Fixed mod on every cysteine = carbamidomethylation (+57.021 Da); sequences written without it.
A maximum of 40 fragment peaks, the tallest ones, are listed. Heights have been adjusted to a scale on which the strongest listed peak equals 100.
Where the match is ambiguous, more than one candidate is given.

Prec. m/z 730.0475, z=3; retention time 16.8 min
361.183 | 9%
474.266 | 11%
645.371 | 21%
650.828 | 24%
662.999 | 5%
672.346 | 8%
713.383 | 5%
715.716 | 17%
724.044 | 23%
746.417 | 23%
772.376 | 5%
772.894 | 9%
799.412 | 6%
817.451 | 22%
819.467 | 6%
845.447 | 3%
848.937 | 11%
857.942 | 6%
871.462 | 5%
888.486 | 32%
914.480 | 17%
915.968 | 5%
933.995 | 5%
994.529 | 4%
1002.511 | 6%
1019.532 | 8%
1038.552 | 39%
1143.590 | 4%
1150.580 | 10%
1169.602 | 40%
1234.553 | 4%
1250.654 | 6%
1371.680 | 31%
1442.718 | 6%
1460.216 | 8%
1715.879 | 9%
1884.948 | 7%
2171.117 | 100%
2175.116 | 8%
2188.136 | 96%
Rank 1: GKPMDTVPLVMMAATK[Carbamyl]IGER
Confidence: 40%
Observed mass: 2187.121 Da
Assigned peaks:
m/z 361.183: y3
m/z 474.266: y4
m/z 645.371: y5
m/z 650.828: b12(2+)
m/z 724.044: precursor-H2O(3+)
m/z 746.417: y6
m/z 772.376: b15(2+)
m/z 817.451: y7
m/z 848.937: b16-H2O(2+)
m/z 857.942: b16(2+)
m/z 871.462: y8-NH3
m/z 888.486: y8
m/z 914.480: b17(2+)
m/z 933.995: b18-H2O(2+)
m/z 1002.511: y9-NH3
m/z 1019.532: y9
m/z 1038.552: b10
m/z 1150.580: y10
m/z 1169.602: b11
m/z 1371.680: b13
m/z 1442.718: b14
m/z 1884.948: b18
m/z 2188.136: precursor

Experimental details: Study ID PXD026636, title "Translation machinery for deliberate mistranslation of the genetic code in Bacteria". Organism of origin: Escherichia coli. Sample conditions: material: affinity-purified GFP-mCherry reporter protein; extract: trypsin and chymotrypsin digest. Peptides were produced with trypsin as the protease. Instrument for these spectra: timsTOF Pro.